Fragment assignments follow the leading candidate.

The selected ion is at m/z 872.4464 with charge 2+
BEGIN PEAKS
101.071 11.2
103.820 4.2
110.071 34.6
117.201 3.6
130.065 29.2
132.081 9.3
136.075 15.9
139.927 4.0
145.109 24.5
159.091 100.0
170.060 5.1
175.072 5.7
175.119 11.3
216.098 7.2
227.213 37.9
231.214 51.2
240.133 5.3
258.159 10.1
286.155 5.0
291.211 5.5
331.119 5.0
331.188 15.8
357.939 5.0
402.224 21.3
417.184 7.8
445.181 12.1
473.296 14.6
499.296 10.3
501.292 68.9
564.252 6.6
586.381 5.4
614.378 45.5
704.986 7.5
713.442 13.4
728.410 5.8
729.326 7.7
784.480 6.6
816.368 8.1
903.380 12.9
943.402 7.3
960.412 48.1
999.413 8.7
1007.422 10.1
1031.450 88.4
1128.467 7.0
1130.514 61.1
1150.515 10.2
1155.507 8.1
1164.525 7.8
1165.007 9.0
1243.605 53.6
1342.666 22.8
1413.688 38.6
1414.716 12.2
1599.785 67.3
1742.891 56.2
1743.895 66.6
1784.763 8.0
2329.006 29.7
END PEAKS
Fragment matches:
mz,ion
136.075,immonium Y
145.109,intact tag
159.091,immonium W
175.072,internal-SS
175.119,y1+
216.098,internal-AGS
331.188,b1+
402.224,b2+
473.296,a3+
501.292,b3+
586.381,a4+
614.378,b4+
713.442,b5+
729.326,y6+
784.480,b6+
816.368,y7+
903.380,y8+
960.412,y9+
1031.450,y10+
1130.514,y11+
1243.605,y12+
1342.666,y13+
1413.688,y14+
1743.895,parent+
Candidates, best first:
1) (itraq4)-WAVLVAGSSGYGNYR (confidence 0.99)
Modifications: an iTRAQ 4-plex tag on the N-terminus; Precursor mass error: -4.6 ppm; Explained intensity: 60%; Bonds covered: 10 of 14; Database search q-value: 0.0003; Order not shown by the fragments: G10-Y14

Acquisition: The study covers Triticum aestivum and Triticum turgidum subsp. durum. The sample: material: wholemeal flour (grain); extract: total extractable protein (50% 1-propanol, Tris-HCl, DTT), tryptic peptides; itraq mix: control cultivar (114, 116) and ATI-silenced line (115, 117). The protease here was trypsin. The measurements were made on Q Exactive HF.